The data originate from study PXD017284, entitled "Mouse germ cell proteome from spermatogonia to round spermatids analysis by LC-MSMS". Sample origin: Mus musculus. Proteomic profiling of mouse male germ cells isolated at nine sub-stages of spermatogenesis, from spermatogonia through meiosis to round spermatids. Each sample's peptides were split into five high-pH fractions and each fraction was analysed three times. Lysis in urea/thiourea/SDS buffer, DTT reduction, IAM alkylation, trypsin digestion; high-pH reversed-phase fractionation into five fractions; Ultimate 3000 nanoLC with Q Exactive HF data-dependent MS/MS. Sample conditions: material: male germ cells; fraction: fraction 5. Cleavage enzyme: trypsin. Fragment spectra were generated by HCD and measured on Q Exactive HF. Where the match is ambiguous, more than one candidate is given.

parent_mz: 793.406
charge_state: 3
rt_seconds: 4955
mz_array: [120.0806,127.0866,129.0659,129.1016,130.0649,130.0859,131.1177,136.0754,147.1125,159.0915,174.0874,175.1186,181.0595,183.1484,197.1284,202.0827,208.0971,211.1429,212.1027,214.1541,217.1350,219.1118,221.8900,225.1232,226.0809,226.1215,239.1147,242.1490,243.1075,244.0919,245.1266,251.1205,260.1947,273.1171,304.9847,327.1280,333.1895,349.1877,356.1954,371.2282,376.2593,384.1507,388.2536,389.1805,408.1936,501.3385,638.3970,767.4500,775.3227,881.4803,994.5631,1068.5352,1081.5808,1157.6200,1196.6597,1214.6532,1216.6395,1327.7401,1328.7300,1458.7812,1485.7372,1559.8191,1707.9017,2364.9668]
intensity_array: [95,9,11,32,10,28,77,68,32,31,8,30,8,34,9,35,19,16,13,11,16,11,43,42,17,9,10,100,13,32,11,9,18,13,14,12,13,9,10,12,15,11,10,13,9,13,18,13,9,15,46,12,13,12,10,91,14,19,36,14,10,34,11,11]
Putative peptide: IQNSASAFTMLGYLNEHLQLK
Confidence: near certain, 99%
Chemical formula: C106H168N28O32S
Calculated mass: 2377.2100 Da
Intensity explained: 60%
Bond coverage: 15 of 20
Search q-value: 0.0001
From protein: Superkiller complex protein 3 (Skic3, F8VPK0)
Taxon: Mus musculus
Measured neutral mass: 2377.196 Da
Matched peaks: y1 at 147.1125, y2 at 260.1947, y3 at 388.2536, y4 at 501.3385, y5 at 638.3970, y6 at 767.4500, y7 at 881.4803, y8 at 994.5631, y9 at 1157.6200, y10 at 1214.6532, y11 at 1327.7401, y12 at 1458.7812, y13 at 1559.8191, b2 at 242.1490, b3 at 356.1954, y1-H2O at 129.1016, y1-NH3 at 130.0859, y3-NH3 at 371.2282, y10-H2O at 1196.6597, b2-NH3 at 225.1232, a2 at 214.1541, internal NS-CO at 174.0874, internal NS at 202.0827, internal AF at 219.1118, internal NE-H2O at 226.0809, internal QN at 243.1075, internal NE at 244.0919, internal NSA at 273.1171, F immonium at 120.0806, Y immonium at 136.0754